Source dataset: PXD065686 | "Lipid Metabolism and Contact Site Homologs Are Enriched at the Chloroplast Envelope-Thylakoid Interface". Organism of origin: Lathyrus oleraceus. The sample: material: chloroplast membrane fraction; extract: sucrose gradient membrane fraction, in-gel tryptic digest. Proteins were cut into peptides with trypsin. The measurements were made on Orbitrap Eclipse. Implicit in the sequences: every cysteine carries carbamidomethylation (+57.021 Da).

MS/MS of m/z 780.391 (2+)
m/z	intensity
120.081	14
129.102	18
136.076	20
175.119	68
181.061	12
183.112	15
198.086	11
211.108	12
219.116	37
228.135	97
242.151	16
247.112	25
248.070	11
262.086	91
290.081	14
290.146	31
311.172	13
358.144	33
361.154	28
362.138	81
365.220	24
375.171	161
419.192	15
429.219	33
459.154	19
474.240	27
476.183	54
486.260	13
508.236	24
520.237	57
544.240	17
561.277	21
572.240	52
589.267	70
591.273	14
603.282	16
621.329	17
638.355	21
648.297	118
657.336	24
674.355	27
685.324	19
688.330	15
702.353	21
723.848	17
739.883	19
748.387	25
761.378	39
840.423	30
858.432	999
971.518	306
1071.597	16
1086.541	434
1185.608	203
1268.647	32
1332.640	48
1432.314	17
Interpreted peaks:
175.119  y_1
290.146  y_2
419.192  y_3
520.237  y_4
591.273  y_5
648.297  y_6
761.378  y_7
858.432  y_8
971.518  y_9
486.260  y_9²⁺
1086.541  y_10
1185.608  y_11
1332.640  y_12
723.848  y_13²⁺
228.135  b_2
375.171  b_3
474.240  b_4
589.267  b_5
702.353  b_6
840.423  y_8-H2O
1268.647  y_12-CH4SO
211.108  b_2-NH3
311.172  b_3-CH4SO
358.144  b_3-NH3
572.240  b_5-NH3
638.355  b_6-CH4SO
685.324  b_6-NH3
674.355  a_6
219.116  int M(+15.99)V-CO
242.151  int LGA
247.112  int M(+15.99)V
262.086  int NM(+15.99)
361.154  int NM(+15.99)V
362.138  int M(+15.99)VD
476.183  int NM(+15.99)VD
Potential peptides:
#1 INM(+15.99)VDLPLGATEDR - 99%
Intensity explained: 89%; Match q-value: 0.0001